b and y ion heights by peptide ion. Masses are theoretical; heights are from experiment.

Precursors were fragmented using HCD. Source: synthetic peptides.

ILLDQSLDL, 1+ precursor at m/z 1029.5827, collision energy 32
227.175 100 b2
247.129 17 y2
340.259 22 b3
360.213 3 y3
447.245 6 y4
455.286 32 b4
575.304 7 y5
583.345 16 b5
670.377 27 b6
783.461 4 b7
898.488 13 b8

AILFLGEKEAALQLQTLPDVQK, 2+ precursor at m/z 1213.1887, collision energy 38
147.113 6 y1
185.128 53 b2
275.171 18 y2
298.213 78 b3
374.240 37 y3
445.281 28 b4
489.267 9 y4
558.365 5 b5
572.324 2 b11 2+
586.320 100 y5
615.386 3 b6
744.429 6 b7
749.437 2 b14 2+
800.451 9 y7
872.524 2 b8
928.510 4 y8
1001.567 12 b9
1041.594 7 y9
1072.604 11 b10
1143.641 9 b11
1169.652 4 y10
1256.725 6 b12
1282.737 5 y11
1353.774 2 y12
1384.783 4 b13
1424.811 2 y13
1553.853 1 y14
1625.926 1 b15
1868.012 2 y17

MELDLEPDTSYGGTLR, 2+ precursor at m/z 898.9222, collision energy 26
175.119 1 y1
261.090 16 b2
374.174 6 b3
446.272 1 y4
489.201 15 b4
503.294 3 y5
533.762 4 y10 2+
602.285 7 b5
666.357 2 y6
731.328 9 b6
753.389 3 y7
768.881 1 y14 2+
854.437 6 y8
969.464 2 y9
1066.516 100 y10
1195.559 23 y11
1308.643 7 y12
1423.670 8 y13
1536.754 3 y14

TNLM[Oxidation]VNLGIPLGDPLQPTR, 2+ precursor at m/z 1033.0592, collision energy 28
175.119 2 y1
216.098 3 b2
329.182 5 b3
373.219 21 y3
476.217 11 b4
501.278 4 y4
547.304 2 y10 2+
575.286 9 b5
614.362 1 y5
689.329 5 b6
711.415 26 y6
795.454 1 y15 2+
802.413 11 b7
826.442 3 y7
859.434 5 b8
883.463 8 y8
925.514 1 y17 2+
972.518 15 b9
996.547 1 y9
1069.571 1 b10
1093.600 100 y10
1182.655 1 b11
1206.684 6 y11
1263.706 26 y12
1354.703 1 b13
1376.790 5 y13
1490.833 8 y14
1589.901 2 y15
1692.899 1 b16

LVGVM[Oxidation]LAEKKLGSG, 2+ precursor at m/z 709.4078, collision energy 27
163.071 4 y2
213.160 25 b2
220.093 3 y3
270.181 25 b3
333.177 7 y4
369.250 14 b4
451.769 1 y9 2+
461.272 15 y5
516.285 10 b5
525.287 20 y10 2+
543.323 12 b10 2+
574.821 14 y11 2+
589.367 17 y6
599.865 27 b11 2+
603.332 100 y12 2+
628.376 11 b12 2+
629.369 5 b6
652.866 29 y13 2+
671.892 13 b13 2+
700.406 28 b7
718.409 17 y7
789.446 25 y8
829.449 4 b8
902.531 18 y9
957.544 3 b9
1049.566 26 y10
1085.639 7 b10
1148.634 1 y11
1198.723 1 b11
1205.656 14 y12

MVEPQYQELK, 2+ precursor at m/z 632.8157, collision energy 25
147.113 4 y1
231.116 55 b2
260.197 4 y2
360.159 32 b3
389.239 5 y3
404.714 2 y6 2+
453.240 36 y7 2+
457.212 1 b4
517.298 6 y4
517.761 5 y8 2+
567.295 1 y9 2+
585.270 1 b5
680.361 9 y5
748.333 1 b6
808.420 3 y6
876.392 1 b7
905.473 100 y7
1005.435 1 b8
1034.515 37 y8
1118.519 1 b9
1133.584 5 y9

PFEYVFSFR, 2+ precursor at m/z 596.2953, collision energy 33
175.119 12 y1
245.128 53 b2
322.187 4 y2
374.171 41 b3
409.219 11 y3
537.234 12 b4
556.288 39 y4
636.303 2 b5
655.356 35 y5
818.420 62 y6
947.462 100 y7
1094.531 61 y8